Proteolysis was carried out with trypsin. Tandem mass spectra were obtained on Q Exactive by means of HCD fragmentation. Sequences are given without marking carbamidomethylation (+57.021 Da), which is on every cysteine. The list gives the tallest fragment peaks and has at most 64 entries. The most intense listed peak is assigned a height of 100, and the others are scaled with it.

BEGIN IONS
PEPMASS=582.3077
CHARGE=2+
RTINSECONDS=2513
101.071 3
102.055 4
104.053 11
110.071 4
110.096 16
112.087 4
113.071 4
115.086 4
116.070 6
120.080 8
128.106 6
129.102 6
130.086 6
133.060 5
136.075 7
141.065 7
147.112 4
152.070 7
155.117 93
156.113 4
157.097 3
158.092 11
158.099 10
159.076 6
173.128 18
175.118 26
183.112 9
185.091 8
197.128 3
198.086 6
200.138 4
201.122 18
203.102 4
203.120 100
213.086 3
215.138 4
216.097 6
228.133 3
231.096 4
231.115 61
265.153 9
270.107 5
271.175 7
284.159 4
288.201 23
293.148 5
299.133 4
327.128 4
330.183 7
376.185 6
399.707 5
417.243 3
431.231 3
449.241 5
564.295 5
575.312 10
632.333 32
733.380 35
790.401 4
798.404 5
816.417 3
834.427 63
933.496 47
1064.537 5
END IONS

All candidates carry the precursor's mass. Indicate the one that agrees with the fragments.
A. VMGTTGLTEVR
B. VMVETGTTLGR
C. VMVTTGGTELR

C: VMVTTGGTELR. Compare the matched b and y ions: 4 for A, 6 for B and 12 for C.

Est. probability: 0.99
Matched peaks: 102.055 = immonium E, 104.053 = immonium M, 112.087 = immonium R-NH3, 141.065 = int TG-H2O, 158.092 = y(1)-NH3, 159.076 = int TG, 173.128 = int VT-CO, 175.118 = y(1), 183.112 = int VT-H2O, 185.091 = int TT-H2O, 198.086 = int TGG-H2O, 201.122 = int VT, 203.102 = int TT, 203.120 = a(2), 213.086 = int TE-H2O, 216.097 = int TGG, 231.096 = int TE, 231.115 = b(2), 271.175 = y(2)-NH3, 288.201 = y(2), 330.183 = b(3), 417.243 = y(3), 431.231 = b(4), 575.312 = y(5), 632.333 = y(6), 733.380 = y(7), 816.417 = y(8)-H2O, 834.427 = y(8), 933.496 = y(9), 1064.537 = y(10)